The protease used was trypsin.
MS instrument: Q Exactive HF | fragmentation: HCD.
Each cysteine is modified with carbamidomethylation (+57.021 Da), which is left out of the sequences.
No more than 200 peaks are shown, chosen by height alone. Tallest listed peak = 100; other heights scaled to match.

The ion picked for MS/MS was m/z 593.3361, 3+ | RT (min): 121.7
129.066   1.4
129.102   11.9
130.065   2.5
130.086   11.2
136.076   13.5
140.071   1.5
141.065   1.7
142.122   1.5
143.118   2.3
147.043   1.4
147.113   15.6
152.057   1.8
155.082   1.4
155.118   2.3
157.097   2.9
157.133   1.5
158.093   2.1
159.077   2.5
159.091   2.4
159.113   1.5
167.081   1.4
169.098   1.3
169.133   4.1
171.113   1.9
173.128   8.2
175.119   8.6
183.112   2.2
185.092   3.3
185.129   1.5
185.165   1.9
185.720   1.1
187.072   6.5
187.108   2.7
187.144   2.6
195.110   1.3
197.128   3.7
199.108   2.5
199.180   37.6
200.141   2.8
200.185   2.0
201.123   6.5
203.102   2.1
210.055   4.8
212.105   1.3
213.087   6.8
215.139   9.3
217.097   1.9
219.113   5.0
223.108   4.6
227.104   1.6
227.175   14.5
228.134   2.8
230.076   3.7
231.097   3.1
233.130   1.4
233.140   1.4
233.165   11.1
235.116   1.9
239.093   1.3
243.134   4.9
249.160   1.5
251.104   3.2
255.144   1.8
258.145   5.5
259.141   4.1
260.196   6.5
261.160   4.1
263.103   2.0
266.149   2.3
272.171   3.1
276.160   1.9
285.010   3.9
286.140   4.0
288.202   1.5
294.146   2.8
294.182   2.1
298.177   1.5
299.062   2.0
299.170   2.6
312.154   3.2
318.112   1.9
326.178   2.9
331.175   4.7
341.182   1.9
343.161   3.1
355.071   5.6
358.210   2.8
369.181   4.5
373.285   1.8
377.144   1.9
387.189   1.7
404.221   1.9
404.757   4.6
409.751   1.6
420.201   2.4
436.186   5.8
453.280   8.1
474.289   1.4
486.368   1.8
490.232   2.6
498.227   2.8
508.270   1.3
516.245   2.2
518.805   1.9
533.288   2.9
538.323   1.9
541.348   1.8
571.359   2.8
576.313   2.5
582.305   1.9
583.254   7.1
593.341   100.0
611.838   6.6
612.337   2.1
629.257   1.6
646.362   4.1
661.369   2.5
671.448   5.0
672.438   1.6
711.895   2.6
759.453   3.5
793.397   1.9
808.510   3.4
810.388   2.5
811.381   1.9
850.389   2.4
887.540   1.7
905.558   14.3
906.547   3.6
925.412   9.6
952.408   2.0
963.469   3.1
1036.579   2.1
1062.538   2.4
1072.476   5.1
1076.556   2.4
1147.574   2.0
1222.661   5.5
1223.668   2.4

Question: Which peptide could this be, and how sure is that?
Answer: LLETVGEMPHGQILLK
Conf.: almost certain

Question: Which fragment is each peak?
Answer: a2 199.180; y1 147.113; b2 227.175; y8 905.558; y1-H2O 129.102; y1-NH3 130.086; y8++ 453.280; y11++ 611.838; y2 260.196; y11 1222.661; int TVG 258.145; y6 671.448; y7++ 404.757; int VGE 286.140; y7 808.510; y13++ 711.895; int GQI 299.170; y3++ 187.144; y12++ 661.369; int PHGQ 420.201; y11 isotope 1223.668; y11++ isotope 612.337; a2 isotope 200.185; b5-H2O 538.323; y9++ 518.805; int GEM 318.112; y3 373.285; y4 486.368; int ETVG 387.189

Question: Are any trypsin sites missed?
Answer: Count: 0.